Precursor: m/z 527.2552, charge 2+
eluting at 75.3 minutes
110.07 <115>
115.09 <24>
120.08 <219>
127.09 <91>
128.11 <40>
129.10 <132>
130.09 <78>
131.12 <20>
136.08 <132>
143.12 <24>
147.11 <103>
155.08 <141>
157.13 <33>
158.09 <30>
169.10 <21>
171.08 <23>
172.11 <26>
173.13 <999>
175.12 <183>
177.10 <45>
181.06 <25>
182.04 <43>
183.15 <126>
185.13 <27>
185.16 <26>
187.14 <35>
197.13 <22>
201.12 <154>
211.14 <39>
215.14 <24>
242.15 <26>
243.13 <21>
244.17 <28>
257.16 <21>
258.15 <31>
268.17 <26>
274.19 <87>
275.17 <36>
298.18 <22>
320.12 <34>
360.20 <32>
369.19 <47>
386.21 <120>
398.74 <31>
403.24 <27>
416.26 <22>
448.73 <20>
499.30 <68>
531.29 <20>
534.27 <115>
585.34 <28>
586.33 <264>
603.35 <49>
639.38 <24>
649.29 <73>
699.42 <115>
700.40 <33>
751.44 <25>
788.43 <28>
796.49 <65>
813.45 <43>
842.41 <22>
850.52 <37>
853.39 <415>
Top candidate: SIGFDMEVR
Confidence: confident, 99%
Mods: none; Chemical formula: C45H72N12O15S; Precursor error: -0.2 ppm; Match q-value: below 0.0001; Organism: Cupriavidus metallidurans; Precursor neutral mass: 1052.496 Da
Ions assigned: {"120.08": "immonium F", "158.09": "y1-NH3", "173.13": "a2", "175.12": "y1", "201.12": "b2", "257.16": "y2-NH3", "258.15": "b3", "274.19": "y2", "320.12": "int GFD", "534.27": "y4", "649.29": "y5", "853.39": "y7"}

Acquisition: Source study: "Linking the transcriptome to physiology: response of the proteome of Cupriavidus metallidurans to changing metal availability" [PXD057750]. Sample origin: Cupriavidus metallidurans CH34. Experimental condition: medium: Tris-buffered mineral salt medium with sodium gluconate. The proteins were cleaved with trypsin. The mass spectrometer used was Orbitrap Exploris 480, with HCD as the fragmentation method.